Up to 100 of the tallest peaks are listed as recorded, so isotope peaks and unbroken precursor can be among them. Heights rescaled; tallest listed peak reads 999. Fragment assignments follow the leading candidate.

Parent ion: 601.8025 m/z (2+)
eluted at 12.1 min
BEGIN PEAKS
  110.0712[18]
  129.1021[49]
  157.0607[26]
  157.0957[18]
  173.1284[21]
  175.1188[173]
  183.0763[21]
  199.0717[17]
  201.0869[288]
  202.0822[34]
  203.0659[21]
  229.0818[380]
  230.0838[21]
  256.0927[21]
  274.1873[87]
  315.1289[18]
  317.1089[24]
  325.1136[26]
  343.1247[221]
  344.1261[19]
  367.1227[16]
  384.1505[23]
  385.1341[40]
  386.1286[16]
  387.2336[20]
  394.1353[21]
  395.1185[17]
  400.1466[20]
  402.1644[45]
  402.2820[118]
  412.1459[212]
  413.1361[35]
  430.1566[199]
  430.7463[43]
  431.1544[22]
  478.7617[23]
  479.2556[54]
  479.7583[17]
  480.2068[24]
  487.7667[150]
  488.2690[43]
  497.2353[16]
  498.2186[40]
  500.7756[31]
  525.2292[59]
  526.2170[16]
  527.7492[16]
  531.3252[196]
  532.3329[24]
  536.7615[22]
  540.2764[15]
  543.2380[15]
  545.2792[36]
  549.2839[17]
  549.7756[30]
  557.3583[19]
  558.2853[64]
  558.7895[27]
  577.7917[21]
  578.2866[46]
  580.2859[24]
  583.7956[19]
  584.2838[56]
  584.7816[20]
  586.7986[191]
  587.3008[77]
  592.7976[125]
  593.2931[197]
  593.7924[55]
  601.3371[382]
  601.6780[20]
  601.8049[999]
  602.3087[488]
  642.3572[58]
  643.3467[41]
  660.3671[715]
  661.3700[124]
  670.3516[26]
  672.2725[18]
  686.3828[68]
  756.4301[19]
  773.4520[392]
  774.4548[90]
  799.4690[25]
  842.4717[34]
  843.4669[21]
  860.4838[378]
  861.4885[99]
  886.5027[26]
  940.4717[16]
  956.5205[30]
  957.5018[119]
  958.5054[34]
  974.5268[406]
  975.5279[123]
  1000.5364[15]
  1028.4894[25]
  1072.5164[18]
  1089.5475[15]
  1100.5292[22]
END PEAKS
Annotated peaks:
y1 +R	175.1188
y2 +V	274.1873
y3 +K	402.2820
y4 +E	531.3252
y5 +E	660.3671
y6 +I	773.4520
y6++	387.2336
y7 +S	860.4838
y7++	430.7463
y8 +N	974.5268
y8++	487.7667
y9 +D	1089.5475
y9++	545.2792
b2 +(+26)-SD	229.0818
b3 +N	343.1247
b4 +S	430.1566
b5 +I	543.2380
b9	1028.4894
y5-H2O	642.3572
y5-NH3	643.3467
y6-NH3	756.4301
y7-H2O	842.4717
y8-H2O	956.5205
y8-NH3	957.5018
y8-H2O++	478.7617
y8-NH3++	479.2556
y9-NH3	1072.5164
y9-NH3++	536.7615
b3-H2O	325.1136
b4-H2O	412.1459
b5-H2O	525.2292
b5-NH3	526.2170
a2	201.0869
a3	315.1289
a4	402.1644
precursor-H2O++	592.7976
precursor-NH3++	593.2931
precursor++	601.8049
int. NS	202.0822
int. DNS	317.1089
b2 iso1	230.0838
b3 iso1	344.1261
y8-NH3++ iso1	479.7583
y8++ iso1	488.2690
y4 iso1	532.3329
precursor-NH3++ iso1	593.7924
precursor++ iso1	602.3087
y5 iso1	661.3700
y6 iso1	774.4548
y7 iso1	861.4885
y8-NH3 iso1	958.5054
y8 iso1	975.5279
Top hit: (+26)-SDNSIEEKVR (fairly confident)
Backbone bonds with an ion: 9 of 9; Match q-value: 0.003; Protein match: Acyl carrier protein (acpP, B2UQS2); Protein positions: 2-11; Residues whose order the peaks leave open: none

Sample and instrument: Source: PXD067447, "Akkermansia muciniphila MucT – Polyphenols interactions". The biological material was derived from Akkermansia muciniphila ATCC BAA-835. enzyme=trypsin. Acquired on Orbitrap Exploris 480 with HCD.